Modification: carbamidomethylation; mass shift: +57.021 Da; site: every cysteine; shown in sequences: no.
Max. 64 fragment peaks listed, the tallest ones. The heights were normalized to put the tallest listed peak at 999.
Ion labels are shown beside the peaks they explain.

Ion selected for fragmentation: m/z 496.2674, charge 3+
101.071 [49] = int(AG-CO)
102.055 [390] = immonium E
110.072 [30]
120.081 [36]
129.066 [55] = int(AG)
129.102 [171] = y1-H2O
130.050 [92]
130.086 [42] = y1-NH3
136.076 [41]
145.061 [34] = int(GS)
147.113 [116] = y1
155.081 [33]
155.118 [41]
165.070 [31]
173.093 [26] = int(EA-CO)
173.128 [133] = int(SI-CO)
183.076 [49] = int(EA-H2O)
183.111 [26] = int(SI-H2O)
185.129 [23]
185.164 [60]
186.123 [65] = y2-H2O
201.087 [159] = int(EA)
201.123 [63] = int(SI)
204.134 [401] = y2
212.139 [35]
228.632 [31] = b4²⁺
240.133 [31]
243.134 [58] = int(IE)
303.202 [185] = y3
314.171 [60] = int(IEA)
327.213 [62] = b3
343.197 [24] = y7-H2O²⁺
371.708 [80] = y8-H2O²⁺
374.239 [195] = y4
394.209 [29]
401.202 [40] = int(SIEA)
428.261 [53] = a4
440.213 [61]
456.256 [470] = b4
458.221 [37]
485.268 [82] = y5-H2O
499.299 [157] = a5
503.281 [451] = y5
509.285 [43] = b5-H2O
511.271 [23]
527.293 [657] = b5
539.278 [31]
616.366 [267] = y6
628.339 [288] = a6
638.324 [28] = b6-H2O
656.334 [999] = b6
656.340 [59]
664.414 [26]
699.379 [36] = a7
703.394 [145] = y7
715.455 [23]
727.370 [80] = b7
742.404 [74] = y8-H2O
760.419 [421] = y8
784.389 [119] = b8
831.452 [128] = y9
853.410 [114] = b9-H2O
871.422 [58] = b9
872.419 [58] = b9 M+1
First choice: RIGEAEAGSIEAVGK
Match probability: 99%
Elemental formula: C62H107N19O23
Cleavages seen: 12 of 14
Protein's organism: Danio rerio
Measured neutral mass: 1485.780 Da

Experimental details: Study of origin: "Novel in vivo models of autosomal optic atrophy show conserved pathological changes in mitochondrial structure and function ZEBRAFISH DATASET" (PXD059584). Sample: Danio rerio. Conditions of this sample: material: larval heads. Proteolysis was carried out with trypsin. The peptides were measured on Q Exactive. Where isotope peaks gave a fragment's charge, it was converted to its singly charged m/z.